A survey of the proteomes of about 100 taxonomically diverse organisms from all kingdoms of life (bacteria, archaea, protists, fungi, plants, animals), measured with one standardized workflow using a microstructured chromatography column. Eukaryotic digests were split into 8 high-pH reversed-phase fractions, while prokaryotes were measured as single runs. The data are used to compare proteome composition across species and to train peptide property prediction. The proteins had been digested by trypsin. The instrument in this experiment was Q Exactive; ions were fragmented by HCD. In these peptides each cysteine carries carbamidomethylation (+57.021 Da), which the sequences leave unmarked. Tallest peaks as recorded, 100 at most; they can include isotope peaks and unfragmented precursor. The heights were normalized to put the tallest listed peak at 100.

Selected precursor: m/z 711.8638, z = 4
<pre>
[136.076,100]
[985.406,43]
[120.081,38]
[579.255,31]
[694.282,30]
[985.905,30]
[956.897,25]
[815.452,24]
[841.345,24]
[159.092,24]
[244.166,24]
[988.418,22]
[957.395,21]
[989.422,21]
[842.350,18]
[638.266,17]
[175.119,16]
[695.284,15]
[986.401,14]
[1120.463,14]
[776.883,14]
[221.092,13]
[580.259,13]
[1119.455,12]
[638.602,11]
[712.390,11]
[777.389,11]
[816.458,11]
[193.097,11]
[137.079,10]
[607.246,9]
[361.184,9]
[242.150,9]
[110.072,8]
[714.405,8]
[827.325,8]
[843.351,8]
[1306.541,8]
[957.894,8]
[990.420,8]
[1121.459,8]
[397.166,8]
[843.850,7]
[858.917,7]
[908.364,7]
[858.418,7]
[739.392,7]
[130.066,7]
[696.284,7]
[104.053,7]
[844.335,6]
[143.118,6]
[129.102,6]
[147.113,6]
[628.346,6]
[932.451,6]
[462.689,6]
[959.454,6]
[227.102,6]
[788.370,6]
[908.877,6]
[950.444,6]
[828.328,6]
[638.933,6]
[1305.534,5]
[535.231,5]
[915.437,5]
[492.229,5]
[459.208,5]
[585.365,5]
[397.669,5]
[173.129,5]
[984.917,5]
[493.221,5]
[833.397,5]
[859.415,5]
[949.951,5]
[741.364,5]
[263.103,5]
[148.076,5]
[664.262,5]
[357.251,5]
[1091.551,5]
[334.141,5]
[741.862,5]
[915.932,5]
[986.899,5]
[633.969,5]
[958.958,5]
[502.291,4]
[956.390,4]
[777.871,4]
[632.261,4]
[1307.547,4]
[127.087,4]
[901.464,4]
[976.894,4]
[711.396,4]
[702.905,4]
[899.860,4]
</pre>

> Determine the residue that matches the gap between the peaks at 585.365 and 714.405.
The step is 129.040; glutamate (E) has residue mass 129.043 and matches it.

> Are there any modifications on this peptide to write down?
No, there is none to report.

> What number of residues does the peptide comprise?
Residue count: 24.

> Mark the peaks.
y1 +K	147.113
y2 +P	244.166
y3 +L	357.251
y5 +EV	585.365
y6 +E	714.405
y7 +T	815.452
b2 +IQ	242.150
b6	739.392
b12^2	741.364
b13^2 +A	776.883
b14^2 +Y	858.418
b15^2 +N	915.437
b16^2 +S	958.958
y1-H2O	129.102
b16-H2O^2	949.951
a6	711.396
TEEV internal	459.208
immonium H	110.072
immonium F	120.081
immonium Y	136.076
immonium Y 13C	137.079
b12^2 13C	741.862
b13^2 13C	777.389
y7 13C	816.458
b14^2 13C	858.917
b14^2 13C2	859.415
b15^2 13C	915.932
b16-H2O^2 13C	950.444
b16^2 13C	959.454

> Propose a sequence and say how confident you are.
IQFHNVKPECLDAYNSLTEEVLPK
Confidence in the match: 99%
Close rivals: none found
Likely co-fragmented peptide: YGPENEHWMFFDSMADR/3 at m/z 711.29, with y1 175.119, b2 221.092, y3 361.184, y5 579.255, y6 694.282, y8 988.418, y9 1119.455, y10 1305.534